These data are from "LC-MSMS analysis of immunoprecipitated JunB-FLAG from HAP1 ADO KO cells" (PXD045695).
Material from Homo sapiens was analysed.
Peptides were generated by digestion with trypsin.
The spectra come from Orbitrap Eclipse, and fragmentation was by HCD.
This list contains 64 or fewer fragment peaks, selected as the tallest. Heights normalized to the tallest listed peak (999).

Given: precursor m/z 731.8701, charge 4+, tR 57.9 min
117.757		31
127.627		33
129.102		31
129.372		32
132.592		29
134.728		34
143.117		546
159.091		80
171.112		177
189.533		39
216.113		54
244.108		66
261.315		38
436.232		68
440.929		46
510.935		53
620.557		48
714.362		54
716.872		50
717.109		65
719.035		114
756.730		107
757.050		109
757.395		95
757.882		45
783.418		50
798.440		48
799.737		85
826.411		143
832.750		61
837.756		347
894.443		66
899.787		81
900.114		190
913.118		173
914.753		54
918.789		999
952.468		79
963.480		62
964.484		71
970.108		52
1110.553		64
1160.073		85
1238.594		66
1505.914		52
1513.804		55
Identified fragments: y3 +FNR at 436.232 | y6 +FKD at 826.411 | y7 +H at 963.480 | y8 +F at 1110.553 | y9 +Q at 1238.594 | y11^2 +FK at 757.395 | y17^3 at 719.035 | y18^3 +L at 756.730 | y19^3 +E at 799.737 | y20^3 +N at 837.756 | y21^3 +W at 899.787 | y22^3 +G at 918.789 | b2 +AV at 171.112 | a2 at 143.117 | int(GW-CO) at 216.113 | int(GW) at 244.108 | immonium W at 159.091 | y21^3 isotope at 900.114 | y7 isotope at 964.484
Best candidate: AVGWNELEGRDAIFKQFHFKDFNR, confident
Modifications: none
Formula: C135H194N38O36
Monoisotopic mass: 2923.4518 Da
Matched intensity: 69%
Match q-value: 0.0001